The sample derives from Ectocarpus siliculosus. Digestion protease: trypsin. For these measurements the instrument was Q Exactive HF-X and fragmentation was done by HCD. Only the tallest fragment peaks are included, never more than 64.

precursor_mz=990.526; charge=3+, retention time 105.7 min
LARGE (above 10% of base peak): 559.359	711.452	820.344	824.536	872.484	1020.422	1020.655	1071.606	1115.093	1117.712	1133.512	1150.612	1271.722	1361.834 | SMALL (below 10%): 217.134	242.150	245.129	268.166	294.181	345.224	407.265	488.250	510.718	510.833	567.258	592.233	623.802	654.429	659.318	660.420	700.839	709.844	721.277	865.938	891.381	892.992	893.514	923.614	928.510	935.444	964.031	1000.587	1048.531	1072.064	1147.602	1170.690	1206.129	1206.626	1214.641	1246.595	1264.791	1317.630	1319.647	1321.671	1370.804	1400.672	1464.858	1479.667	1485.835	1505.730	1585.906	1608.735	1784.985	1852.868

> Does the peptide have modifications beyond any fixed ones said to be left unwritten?
No.

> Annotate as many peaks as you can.
559.36: y11 2+ | 1117.71: y11 | 1020.66: y10 | 1361.83: y13 | 711.45: y7 | 824.54: y8 | 1147.60: b11 | 1608.74: b15 | 217.13: internal PF-CO | 1852.87: b17 | 1319.65: b13 | 510.83: y10 2+ | 294.18: internal PPV | 268.17: internal LGP | 654.43: y6 | 1048.53: b10 | 407.27: internal PPVL | 245.13: internal PF | 1264.79: y12 | 923.61: y9 | 1464.86: y14 | 345.22: y3 | 935.44: b9 | 1505.73: b14 | 488.25: b5-H2O

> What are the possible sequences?
1) SAFSLEDGKLVGDWCPFPPVLGPLVLGR: confident

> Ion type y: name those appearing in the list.
y3, y6, y7, y8, y9, y10, y11, y12, y13 and y14.

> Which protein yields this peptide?
Ferredoxin component (Esi_0059_0038, D8LQ48), residues 116 to 143.

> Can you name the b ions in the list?
b9, b10, b11, b13, b14, b15 and b17.

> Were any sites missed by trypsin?
1 missed, following K9.